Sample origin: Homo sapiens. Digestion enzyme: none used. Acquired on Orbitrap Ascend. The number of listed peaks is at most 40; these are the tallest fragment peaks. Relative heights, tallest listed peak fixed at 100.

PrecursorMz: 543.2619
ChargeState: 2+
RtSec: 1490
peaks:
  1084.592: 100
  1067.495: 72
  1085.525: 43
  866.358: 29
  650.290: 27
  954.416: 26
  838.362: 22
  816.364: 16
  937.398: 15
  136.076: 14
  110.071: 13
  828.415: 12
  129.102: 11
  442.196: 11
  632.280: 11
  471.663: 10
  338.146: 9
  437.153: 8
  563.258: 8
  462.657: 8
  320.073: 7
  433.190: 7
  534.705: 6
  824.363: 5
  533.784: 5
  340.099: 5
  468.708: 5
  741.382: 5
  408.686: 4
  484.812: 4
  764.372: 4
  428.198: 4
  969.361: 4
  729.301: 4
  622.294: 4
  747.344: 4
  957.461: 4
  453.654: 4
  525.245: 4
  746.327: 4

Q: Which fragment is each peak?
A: y6 = 741.382, y7 +S = 828.415, y8 +E = 957.461, b6 = 746.327, b7++ +H = 442.196, b8 +A = 954.416, b6-NH3 = 729.301, b7-NH3 = 866.358, b7-H2O++ = 433.190, b8-NH3 = 937.398, b8-H2O++ = 468.708, H immonium = 110.071

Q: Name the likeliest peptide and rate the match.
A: QESNRMHAI, probability 0.99